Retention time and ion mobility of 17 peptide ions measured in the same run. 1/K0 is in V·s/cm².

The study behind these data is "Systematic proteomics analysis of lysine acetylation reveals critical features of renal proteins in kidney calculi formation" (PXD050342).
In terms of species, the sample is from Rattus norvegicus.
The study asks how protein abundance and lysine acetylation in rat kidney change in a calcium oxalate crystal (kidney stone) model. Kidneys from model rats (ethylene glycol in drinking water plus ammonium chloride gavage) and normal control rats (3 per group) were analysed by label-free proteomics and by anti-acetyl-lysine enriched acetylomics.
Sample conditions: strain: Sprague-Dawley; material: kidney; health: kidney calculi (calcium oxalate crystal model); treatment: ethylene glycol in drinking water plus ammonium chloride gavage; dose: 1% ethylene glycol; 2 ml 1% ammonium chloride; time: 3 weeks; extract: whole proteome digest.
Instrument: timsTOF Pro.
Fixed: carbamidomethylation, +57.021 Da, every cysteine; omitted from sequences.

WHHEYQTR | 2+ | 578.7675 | 6.7 min | 0.900
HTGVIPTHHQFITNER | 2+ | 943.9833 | 16.6 min | 1.152
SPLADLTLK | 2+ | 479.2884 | 49.9 min | 0.828
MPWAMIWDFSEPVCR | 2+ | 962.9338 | 82.2 min | 1.146
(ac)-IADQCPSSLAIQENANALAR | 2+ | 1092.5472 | 58.1 min | 1.253
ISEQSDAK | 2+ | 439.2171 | 7.3 min | 0.803
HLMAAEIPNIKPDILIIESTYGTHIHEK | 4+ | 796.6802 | 74.9 min | 1.077
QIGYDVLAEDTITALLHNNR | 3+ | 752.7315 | 80.6 min | 1.054
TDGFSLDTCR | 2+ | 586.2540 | 30.3 min | 0.919
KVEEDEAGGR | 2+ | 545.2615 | 6.4 min | 0.890
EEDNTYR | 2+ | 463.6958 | 6.8 min | 0.813
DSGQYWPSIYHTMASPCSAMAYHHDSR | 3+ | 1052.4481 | 56.2 min | 1.092
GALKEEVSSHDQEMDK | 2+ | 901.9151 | 10.9 min | 1.138
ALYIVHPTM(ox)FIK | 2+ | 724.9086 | 54.8 min | 1.027
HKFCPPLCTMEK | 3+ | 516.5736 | 24.1 min | 0.807
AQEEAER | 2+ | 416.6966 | 5.1 min | 0.775
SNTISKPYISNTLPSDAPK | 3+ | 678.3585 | 36.3 min | 0.921